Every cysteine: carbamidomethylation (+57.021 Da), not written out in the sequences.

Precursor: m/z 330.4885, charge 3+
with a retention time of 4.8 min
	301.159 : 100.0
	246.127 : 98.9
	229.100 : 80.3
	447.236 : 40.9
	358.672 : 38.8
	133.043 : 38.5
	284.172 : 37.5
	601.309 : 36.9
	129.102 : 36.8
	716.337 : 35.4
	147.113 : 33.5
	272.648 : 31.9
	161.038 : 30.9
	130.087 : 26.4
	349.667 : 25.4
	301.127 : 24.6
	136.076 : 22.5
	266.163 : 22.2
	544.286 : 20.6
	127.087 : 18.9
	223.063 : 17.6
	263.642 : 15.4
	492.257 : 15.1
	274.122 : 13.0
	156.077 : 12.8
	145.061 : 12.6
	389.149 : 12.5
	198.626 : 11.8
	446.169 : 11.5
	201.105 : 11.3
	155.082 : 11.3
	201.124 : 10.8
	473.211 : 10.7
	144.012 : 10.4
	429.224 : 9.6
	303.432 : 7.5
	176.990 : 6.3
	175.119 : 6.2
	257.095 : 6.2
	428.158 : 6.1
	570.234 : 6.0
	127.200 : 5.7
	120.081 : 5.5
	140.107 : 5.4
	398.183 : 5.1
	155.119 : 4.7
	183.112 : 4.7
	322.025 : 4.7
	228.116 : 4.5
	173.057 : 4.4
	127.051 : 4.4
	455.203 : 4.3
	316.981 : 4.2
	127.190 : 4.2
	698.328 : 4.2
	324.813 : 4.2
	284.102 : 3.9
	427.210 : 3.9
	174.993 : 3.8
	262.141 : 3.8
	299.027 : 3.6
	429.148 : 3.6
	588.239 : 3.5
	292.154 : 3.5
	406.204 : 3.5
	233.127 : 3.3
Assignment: CIDGPYHK (confidence 99%)
Calculated monoisotopic mass: 988.4437 Da | Intensity explained: 70% | Cleavages seen: 6 of 7 | Protein match: Riboflavin-binding protein (2, A0A2B4SL49) | Protein positions: 32-39 | Taxon: Stylophora pistillata | Order taken from the database: C1-I2
Identified fragments: 127.087: GP-CO internal; 129.102: y1-H2O; 130.087: y1-NH3; 133.043: a1; 136.076: immonium Y; 145.061: DG-CO internal; 147.113: y1; 155.082: GP internal; 173.057: DG internal; 246.127: a2; 266.163: y2-H2O; 272.648: y4^2; 274.122: b2; 284.172: y2; 301.127: YH internal; 301.159: y5^2; 324.813: prec-NH3^3; 349.667: y6-H2O^2; 358.672: y6^2; 389.149: b3; 398.183: PYH internal; 406.204: y7-H2O^2; 428.158: b4-H2O; 429.224: y3-H2O; 446.169: b4; 447.236: y3; 455.203: GPYH internal; 544.286: y4; 601.309: y5; 698.328: y6-H2O; 716.337: y6

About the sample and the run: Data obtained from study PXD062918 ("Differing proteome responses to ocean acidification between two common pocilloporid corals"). Sample: Stylophora pistillata. The study asks how two pocilloporid corals, Stylophora pistillata and Pocillopora damicornis, adjust their proteomes to ocean acidification. Colonies were kept for about two months in seawater at control (~480 ppm), moderate (~940 ppm) or high (~2800 ppm) pCO2, and whole-body tissue was analysed by label-free quantitative proteomics with three or more replicates per species and treatment. Enzyme: trypsin. Acquired with HCD fragmentation.